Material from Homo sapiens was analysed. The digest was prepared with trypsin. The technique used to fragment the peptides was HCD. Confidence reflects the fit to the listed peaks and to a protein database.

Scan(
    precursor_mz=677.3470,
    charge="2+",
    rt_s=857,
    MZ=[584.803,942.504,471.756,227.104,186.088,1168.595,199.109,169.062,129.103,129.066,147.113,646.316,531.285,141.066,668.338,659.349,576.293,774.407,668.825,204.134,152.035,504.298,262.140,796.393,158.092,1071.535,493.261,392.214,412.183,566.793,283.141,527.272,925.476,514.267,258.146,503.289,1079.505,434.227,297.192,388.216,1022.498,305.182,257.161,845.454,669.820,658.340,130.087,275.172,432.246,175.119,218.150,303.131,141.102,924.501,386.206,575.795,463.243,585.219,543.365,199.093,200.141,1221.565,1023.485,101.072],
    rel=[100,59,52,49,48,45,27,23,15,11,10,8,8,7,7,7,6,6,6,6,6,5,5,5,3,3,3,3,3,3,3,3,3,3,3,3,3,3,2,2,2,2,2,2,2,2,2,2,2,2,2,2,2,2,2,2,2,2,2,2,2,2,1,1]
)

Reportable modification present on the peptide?
No, there is none to report.

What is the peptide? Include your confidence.
1) GQPEPAKDQQQK, very high

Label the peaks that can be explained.
147.113 is y1 | 275.172 is y2 | 531.285 is y4 | 646.316 is y5 | 774.407 is y6 | 845.454 is y7 | 942.504 is y8 | 471.756 is y8 2+ | 1071.535 is y9 | 1168.595 is y10 | 584.803 is y10 2+ | 186.088 is b2 | 283.141 is b3 | 412.183 is b4 | 1079.505 is b10 | 129.103 is y1-H2O | 130.087 is y1-NH3 | 257.161 is y2-H2O | 258.146 is y2-NH3 | 386.206 is y3-NH3 | 514.267 is y4-NH3 | 924.501 is y8-H2O | 925.476 is y8-NH3 | 463.243 is y8-NH3 2+ | 527.272 is y9-H2O 2+ | 575.795 is y10-H2O 2+ | 576.293 is y10-NH3 2+ | 169.062 is b2-NH3 | 158.092 is a2 | 668.338 is precursor-H2O 2+ | 668.825 is precursor-NH3 2+ | 199.109 is internal PE-CO | 200.141 is internal AK | 227.104 is internal PE | 297.192 is internal PAK | 101.072 is Imm-Q